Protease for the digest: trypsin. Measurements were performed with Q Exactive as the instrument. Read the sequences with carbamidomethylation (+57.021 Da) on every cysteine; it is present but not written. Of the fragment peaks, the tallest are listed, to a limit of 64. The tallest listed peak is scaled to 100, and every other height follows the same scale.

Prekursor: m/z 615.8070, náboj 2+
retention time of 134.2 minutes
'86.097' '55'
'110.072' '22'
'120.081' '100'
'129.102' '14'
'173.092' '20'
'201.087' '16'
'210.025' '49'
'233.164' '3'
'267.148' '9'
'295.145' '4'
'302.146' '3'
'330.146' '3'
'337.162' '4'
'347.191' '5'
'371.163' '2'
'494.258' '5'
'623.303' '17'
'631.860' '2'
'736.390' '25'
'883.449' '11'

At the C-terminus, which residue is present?
Lysine, written K.

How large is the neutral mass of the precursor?
Result 1229.599 Da; calc: (m/z − 1.00728) × 2.

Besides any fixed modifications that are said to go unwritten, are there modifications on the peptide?
No, none to report.

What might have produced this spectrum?
EAFFLEFAEK
Posterior probability: 99%

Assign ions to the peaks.
347.19 → y3
494.26 → y4
623.30 → y5
736.39 → y6
883.45 → y7
201.09 → b2
129.10 → y1-H2O
330.15 → b3-H2O
173.09 → a2
267.15 → internal-FF-CO
295.15 → internal-FF
86.10 → Imm-L/I
120.08 → Imm-F